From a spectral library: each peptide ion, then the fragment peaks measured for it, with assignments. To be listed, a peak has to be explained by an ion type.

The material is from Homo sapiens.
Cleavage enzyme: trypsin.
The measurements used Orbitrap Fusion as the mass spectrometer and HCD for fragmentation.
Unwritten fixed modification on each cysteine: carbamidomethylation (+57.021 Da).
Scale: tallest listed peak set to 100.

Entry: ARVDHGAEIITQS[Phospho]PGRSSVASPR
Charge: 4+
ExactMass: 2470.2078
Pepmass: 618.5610
mz: [110.07, 175.12, 197.13, 215.14, 258.11, 272.17, 290.15, 318.66, 354.18, 418.70, 442.24, 466.24, 470.56, 475.25, 507.28, 531.79, 541.79, 573.30, 579.30, 582.31, 590.78, 594.06, 594.32, 605.82, 614.05, 614.30, 614.56, 614.80, 646.29, 656.34, 680.85, 681.35, 703.37, 705.33, 707.36, 712.88, 761.87, 769.42, 818.41, 833.94, 836.40, 869.46, 882.93, 897.98, 949.48]
i: [6, 6, 5, 5, 4, 25, 19, 32, 46, 100, 7, 6, 6, 49, 67, 16, 5, 8, 13, 5, 6, 71, 66, 13, 15, 12, 15, 12, 6, 55, 9, 10, 6, 53, 5, 58, 53, 24, 17, 19, 30, 6, 13, 6, 12]
annotation: ["immonium H", "y1", "IT-H2O internal", "IT internal", "GAE internal", "y2", "b5^2+", "b6^2+", "b7^2+", "b8^2+", "b4", "b9-H2O^2+", "y13^3+", "b9^2+", "y10^2+", "b10^2+", "y11-H3PO4^2+", "b11-H2O^2+", "b5", "b11^2+", "y11^2+", "p-H3PO4^4+", "p-H3PO4^4+ iso1", "y12-H3PO4^2+", "p-H2O^4+", "p-NH3^4+", "p-NH3^4+ iso1", "p-NH3^4+ iso2", "y12-NH3^2+", "y13-H3PO4^2+", "b13-H3PO4^2+", "b13-H3PO4^2+ iso1", "y7", "y13^2+", "b7", "y14-H3PO4^2+", "y14^2+", "y15-H3PO4^2+", "y15^2+", "y16-H3PO4^2+", "b8", "y17-H3PO4^2+", "y16^2+", "y18-H3PO4^2+", "b9"]
Reliability: firm

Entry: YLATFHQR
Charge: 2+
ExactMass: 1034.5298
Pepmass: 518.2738
mz: [110.07, 120.08, 136.08, 145.10, 157.13, 173.09, 175.12, 185.13, 249.16, 277.15, 303.18, 344.68, 348.19, 380.20, 427.73, 436.74, 440.24, 449.24, 509.27, 509.76, 587.30, 688.35, 741.38, 742.36, 759.39, 872.47]
i: [7, 10, 48, 2, 11, 3, 11, 13, 56, 28, 6, 6, 7, 25, 4, 11, 13, 3, 3, 7, 15, 31, 8, 5, 100, 8]
annotation: ["immonium H", "immonium F", "immonium Y", "AT-CO internal", "LA-CO internal", "AT internal", "y1", "LA internal", "a2", "b2", "y2", "y5^2+", "b3", "y6^2+", "y7-H2O^2+", "y7^2+", "y3", "b4", "p-H2O^2+", "p-NH3^2+", "y4", "y5", "y6-H2O", "y6-NH3", "y6", "y7"]
Reliability: firm

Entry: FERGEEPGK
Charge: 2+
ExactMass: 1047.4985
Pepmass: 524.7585
mz: [120.08, 129.10, 130.09, 147.11, 186.12, 204.13, 283.18, 301.19, 374.67, 386.70, 412.22, 423.19, 430.23, 433.22, 442.70, 515.75, 616.29, 619.28, 720.33, 748.32, 772.39, 845.37, 874.40, 884.39, 902.40]
i: [6, 23, 8, 21, 3, 11, 7, 64, 5, 3, 7, 5, 2, 4, 2, 13, 3, 16, 14, 100, 3, 4, 6, 3, 27]
annotation: ["immonium F", "y1-H2O", "y1-NH3", "y1", "y2-H2O", "y2", "y3-H2O", "y3", "b6^2+", "y7^2+", "y4-H2O", "b7^2+", "y4", "b3", "b8-H2O^2+", "p-H2O^2+", "y6", "b5", "a6", "b6", "y7", "b7", "a8", "b8-H2O", "b8"]
Reliability: firm